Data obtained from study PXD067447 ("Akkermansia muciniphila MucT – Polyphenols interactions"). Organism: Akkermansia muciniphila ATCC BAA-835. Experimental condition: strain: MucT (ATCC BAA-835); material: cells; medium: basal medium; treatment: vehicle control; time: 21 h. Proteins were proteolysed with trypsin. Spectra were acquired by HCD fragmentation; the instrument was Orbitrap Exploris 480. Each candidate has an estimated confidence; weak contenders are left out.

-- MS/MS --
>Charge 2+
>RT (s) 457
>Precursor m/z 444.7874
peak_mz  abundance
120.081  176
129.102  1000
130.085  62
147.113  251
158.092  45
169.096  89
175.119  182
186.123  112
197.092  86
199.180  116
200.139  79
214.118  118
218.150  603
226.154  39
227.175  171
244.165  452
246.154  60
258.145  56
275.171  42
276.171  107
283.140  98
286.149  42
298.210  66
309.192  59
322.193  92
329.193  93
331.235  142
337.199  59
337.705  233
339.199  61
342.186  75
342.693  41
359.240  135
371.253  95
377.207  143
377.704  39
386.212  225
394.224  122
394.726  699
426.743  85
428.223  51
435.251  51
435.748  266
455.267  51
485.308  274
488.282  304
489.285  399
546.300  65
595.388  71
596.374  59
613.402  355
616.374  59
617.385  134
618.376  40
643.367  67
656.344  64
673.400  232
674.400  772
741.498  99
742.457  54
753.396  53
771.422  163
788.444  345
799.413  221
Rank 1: FKKPLQK (98%)
Modifications: none; Monoisotopic mass: 887.5593 Da; Error: +1.1 ppm; Bond coverage: 5 of 6; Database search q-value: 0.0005; Protein match: Peptidase M60 domain-containing protein (Amuc_0908, B2UQK5); Location: 130-136; Species: Akkermansia muciniphila; Precursor neutral mass: 887.560 Da
Annotated peaks: 120.081 [Imm-F] | 129.102 [y1-H2O] | 130.085 [y1-NH3] | 147.113 [y1] | 258.145 [y2-NH3] | 275.171 [y2] | 276.171 [b2] | 371.253 [y6²⁺] | 485.308 [y4] | 596.374 [y5-NH3] | 613.402 [y5] | 741.498 [y6] | 742.457 [b6]
Apparently also in the isolation window: VNGKELAR/2 at m/z 443.76, with 175.119 [y1] | 214.118 [b2] | 246.154 [y2] | 359.240 [y3] | 488.282 [y4] | 616.374 [y5] | 673.400 [y6]